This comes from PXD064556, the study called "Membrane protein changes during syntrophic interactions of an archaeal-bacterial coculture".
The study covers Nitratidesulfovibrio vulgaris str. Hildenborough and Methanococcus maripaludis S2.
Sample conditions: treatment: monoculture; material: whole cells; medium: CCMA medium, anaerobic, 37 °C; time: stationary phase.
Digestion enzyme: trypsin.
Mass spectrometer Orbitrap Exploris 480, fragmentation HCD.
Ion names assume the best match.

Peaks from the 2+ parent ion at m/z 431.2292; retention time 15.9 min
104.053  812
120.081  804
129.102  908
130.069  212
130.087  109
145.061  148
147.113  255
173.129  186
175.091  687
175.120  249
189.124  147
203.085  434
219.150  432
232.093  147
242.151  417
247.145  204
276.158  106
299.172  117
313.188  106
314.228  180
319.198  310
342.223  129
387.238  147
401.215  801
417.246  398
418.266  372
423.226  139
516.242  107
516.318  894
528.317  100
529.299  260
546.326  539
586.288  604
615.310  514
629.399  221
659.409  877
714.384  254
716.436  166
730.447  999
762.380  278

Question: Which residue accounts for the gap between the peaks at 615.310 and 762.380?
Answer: The gap equals 147.070 and corresponds to phenylalanine (F), which has a residue mass of 147.068.

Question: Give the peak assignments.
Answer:
120.081 → imm F
175.120 → y1
219.150 → a2
247.145 → b2
401.215 → y3
516.242 → y4
615.310 → y5
762.380 → y6

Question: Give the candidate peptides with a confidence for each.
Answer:
* VFVDPER (confidence 0.99)
Probably mixed in: SGSIVLER, 2+, precursor 430.75. Ions: b2 145.061, b3 232.093, y3 417.246, y4 516.318, y5 629.399, y6 716.436